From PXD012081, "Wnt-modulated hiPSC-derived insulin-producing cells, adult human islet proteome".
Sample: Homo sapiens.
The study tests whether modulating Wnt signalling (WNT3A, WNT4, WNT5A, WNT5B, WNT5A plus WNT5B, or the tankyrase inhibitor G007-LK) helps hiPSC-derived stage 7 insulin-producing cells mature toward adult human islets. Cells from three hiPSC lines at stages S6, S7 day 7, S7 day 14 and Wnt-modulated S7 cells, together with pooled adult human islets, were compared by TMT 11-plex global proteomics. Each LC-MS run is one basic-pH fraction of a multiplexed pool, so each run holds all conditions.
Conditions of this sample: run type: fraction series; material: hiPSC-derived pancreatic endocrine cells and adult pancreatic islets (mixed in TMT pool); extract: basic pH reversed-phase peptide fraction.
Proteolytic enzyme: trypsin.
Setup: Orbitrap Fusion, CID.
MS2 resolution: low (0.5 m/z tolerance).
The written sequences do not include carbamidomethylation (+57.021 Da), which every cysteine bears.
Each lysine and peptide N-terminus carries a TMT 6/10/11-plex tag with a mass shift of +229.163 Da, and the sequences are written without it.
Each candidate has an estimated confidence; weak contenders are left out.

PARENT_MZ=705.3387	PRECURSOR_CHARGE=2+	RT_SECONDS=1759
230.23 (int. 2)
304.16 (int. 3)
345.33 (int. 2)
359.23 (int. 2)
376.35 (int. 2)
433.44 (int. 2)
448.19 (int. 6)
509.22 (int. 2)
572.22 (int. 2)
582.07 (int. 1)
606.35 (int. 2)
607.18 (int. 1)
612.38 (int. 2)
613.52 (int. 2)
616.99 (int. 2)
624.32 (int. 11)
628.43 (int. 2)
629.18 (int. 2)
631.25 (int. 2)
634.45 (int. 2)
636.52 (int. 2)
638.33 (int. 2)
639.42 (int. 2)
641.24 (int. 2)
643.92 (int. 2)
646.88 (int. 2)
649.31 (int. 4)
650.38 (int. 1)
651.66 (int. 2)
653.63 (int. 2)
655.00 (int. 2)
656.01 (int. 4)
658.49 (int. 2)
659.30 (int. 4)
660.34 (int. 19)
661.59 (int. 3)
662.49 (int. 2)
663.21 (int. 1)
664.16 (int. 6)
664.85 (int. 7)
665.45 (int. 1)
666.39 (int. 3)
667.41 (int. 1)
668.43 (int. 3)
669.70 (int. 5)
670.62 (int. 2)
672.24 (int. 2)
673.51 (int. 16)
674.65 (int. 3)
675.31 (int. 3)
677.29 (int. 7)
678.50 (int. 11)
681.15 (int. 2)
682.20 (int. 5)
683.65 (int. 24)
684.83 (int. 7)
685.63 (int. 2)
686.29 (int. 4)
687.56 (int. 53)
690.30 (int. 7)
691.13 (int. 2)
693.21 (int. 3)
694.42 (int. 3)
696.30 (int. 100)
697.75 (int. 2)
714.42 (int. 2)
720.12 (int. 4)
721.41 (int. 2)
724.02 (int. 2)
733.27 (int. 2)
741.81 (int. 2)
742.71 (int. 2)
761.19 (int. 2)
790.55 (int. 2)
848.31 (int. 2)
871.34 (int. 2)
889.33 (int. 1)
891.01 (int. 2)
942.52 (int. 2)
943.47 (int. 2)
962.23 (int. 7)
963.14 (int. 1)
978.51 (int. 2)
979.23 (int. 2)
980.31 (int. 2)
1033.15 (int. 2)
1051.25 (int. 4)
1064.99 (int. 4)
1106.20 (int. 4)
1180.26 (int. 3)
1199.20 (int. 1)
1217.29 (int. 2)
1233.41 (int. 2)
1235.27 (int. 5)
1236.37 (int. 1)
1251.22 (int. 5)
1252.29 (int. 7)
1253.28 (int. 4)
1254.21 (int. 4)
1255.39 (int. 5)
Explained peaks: 359.23 y3 +PSR; 677.29 b4; 1051.25 b7 +LTC; 1235.27 b9 +PS; 696.30 precursor-H2O 2+; 1236.37 b9 iso1
Plausible peptides:
1. DTCALTCPSR (0.95)
Modifications: only the fixed ones; Elemental formula: C53[13C]4H97N16[15N]O20S2; Explained intensity: 24%; Cleavages seen: 3 of 9; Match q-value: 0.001; Protein's organism: Homo sapiens; Observed mass: 1408.663 Da